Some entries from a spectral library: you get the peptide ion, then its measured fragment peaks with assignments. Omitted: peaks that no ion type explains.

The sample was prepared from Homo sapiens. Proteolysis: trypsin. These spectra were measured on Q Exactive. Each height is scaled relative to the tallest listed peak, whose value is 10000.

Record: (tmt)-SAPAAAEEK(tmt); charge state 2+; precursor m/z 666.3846
m/z 230.170 intensidad 10000 = tag ion
m/z 240.134 intensidad 457 = APA internal
m/z 289.207 intensidad 1158 = a1
m/z 317.201 intensidad 3198 = b1
m/z 360.243 intensidad 1639 = a2
m/z 370.227 intensidad 229 = b2-H2O
m/z 376.275 intensidad 2074 = y1
m/z 388.239 intensidad 2098 = b2
m/z 440.214 intensidad 290 = PAAAE internal
m/z 485.292 intensidad 537 = b3
m/z 505.318 intensidad 1337 = y2
m/z 528.334 intensidad 336 = a4
m/z 556.327 intensidad 1138 = b4
m/z 599.372 intensidad 324 = a5
m/z 627.365 intensidad 1035 = b5
m/z 634.361 intensidad 528 = y3
m/z 698.402 intensidad 619 = b6
m/z 705.394 intensidad 990 = y4
m/z 776.433 intensidad 984 = y5
m/z 827.446 intensidad 721 = b7
m/z 847.470 intensidad 435 = y6
m/z 944.521 intensidad 1794 = y7
m/z 1015.560 intensidad 337 = y8
ID confidence: 99%

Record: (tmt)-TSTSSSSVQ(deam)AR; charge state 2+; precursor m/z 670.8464
m/z 112.086 intensidad 1089 = immonium R-NH3
m/z 158.092 intensidad 3642 = y1-NH3
m/z 159.112 intensidad 499 = SV-CO internal
m/z 175.119 intensidad 7808 = y1
m/z 187.107 intensidad 723 = SV internal
m/z 201.087 intensidad 523 = Q(deam)A internal
m/z 229.129 intensidad 2001 = y2-NH3
m/z 230.170 intensidad 7155 = tag ion
m/z 246.156 intensidad 10000 = y2
m/z 303.222 intensidad 1625 = a1
m/z 331.217 intensidad 2179 = b1
m/z 375.198 intensidad 660 = y3
m/z 390.254 intensidad 755 = a2
m/z 418.250 intensidad 1344 = b2
m/z 491.300 intensidad 613 = a3
m/z 519.297 intensidad 1100 = b3
m/z 561.299 intensidad 1012 = y5
m/z 578.331 intensidad 708 = a4
m/z 588.319 intensidad 984 = b4-H2O
m/z 606.329 intensidad 1670 = b4
m/z 648.329 intensidad 734 = y6
m/z 665.367 intensidad 546 = a5
m/z 675.350 intensidad 816 = b5-H2O
m/z 693.360 intensidad 2213 = b5
m/z 735.362 intensidad 570 = y7
m/z 752.395 intensidad 938 = a6
m/z 762.377 intensidad 1503 = b6-H2O
m/z 780.392 intensidad 2266 = b6
m/z 822.393 intensidad 1654 = y8
m/z 839.431 intensidad 1486 = a7
m/z 849.413 intensidad 3636 = b7-H2O
m/z 867.424 intensidad 4567 = b7
m/z 923.438 intensidad 1071 = y9
m/z 938.497 intensidad 1217 = a8
m/z 948.481 intensidad 1299 = b8-H2O
m/z 966.492 intensidad 996 = b8
m/z 1010.473 intensidad 1627 = y10
m/z 1095.532 intensidad 1535 = b9
ID confidence: 99%

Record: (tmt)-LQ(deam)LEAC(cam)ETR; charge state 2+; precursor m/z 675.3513
m/z 112.087 intensidad 1303 = immonium R-NH3
m/z 133.043 intensidad 1542 = immonium C(cam)
m/z 158.092 intensidad 3782 = y1-NH3
m/z 175.119 intensidad 7529 = y1
m/z 215.139 intensidad 582 = Q(deam)L-CO internal
m/z 230.170 intensidad 10000 = tag ion
m/z 232.075 intensidad 594 = AC(cam) internal
m/z 243.134 intensidad 853 = Q(deam)L internal
m/z 259.139 intensidad 758 = y2-NH3
m/z 276.166 intensidad 4220 = y2
m/z 315.259 intensidad 1849 = a1
m/z 343.254 intensidad 2011 = b1
m/z 361.117 intensidad 555 = EAC(cam) internal
m/z 444.301 intensidad 866 = a2
m/z 472.296 intensidad 3759 = b2
m/z 557.386 intensidad 667 = a3
m/z 585.380 intensidad 1973 = b3
m/z 636.276 intensidad 2058 = y5
m/z 686.429 intensidad 636 = a4
m/z 714.422 intensidad 4793 = b4
m/z 765.320 intensidad 612 = y6
m/z 785.459 intensidad 2169 = b5
m/z 878.402 intensidad 1367 = y7
m/z 917.493 intensidad 644 = a6
m/z 945.491 intensidad 654 = b6
m/z 1007.443 intensidad 1338 = y8
m/z 1074.530 intensidad 630 = b7
ID confidence: 99%